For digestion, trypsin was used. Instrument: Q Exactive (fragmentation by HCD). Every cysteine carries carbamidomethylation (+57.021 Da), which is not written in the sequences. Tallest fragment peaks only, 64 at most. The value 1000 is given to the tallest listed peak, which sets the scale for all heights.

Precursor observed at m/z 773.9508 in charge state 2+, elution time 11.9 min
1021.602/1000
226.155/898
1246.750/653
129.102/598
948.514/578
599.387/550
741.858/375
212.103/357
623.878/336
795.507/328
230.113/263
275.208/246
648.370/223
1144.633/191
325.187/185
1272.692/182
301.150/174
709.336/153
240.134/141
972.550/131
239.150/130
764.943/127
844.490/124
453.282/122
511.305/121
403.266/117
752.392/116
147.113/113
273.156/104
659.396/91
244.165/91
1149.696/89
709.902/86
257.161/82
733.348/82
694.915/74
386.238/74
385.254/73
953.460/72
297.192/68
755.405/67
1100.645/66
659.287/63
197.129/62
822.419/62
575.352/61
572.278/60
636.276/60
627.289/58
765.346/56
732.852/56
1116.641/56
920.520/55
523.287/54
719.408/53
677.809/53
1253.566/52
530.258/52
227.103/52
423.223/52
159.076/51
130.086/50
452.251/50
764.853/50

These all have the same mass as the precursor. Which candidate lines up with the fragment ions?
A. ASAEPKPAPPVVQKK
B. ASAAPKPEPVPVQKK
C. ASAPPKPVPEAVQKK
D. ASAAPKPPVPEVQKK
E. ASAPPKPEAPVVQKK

B
Matched fragment ions of the b and y series: 12 for A, 21 for B, 11 for C, 17 for D and 12 for E.

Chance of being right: 99%
Peak labels: [(129.10, "y1-18"), (130.09, "y1-17"), (147.11, "y1"), (159.08, "b2"), (197.13, "PV internal"), (212.10, "b3-18"), (226.16, "PK internal"), (227.10, "PE internal"), (230.11, "b3"), (240.13, "AAP internal"), (257.16, "QK internal"), (273.16, "a4"), (275.21, "y2"), (297.19, "APK internal"), (301.15, "b4"), (325.19, "PVQ internal"), (385.25, "y3-18"), (386.24, "y3-17"), (403.27, "y3"), (423.22, "PEPV internal"), (452.25, "PKPE internal"), (453.28, "PVQK internal"), (511.31, "y9^2"), (523.29, "b11^2"), (575.35, "y10^2"), (599.39, "y5"), (623.88, "y11^2"), (648.37, "PKPEPV internal"), (659.40, "y12^2"), (694.92, "y13^2"), (752.39, "b8"), (764.94, "parent-18^2"), (795.51, "y7"), (920.52, "a10"), (948.51, "b10"), (1021.60, "y9"), (1116.64, "a12"), (1144.63, "b12"), (1149.70, "y10"), (1246.75, "y11"), (1272.69, "b13")]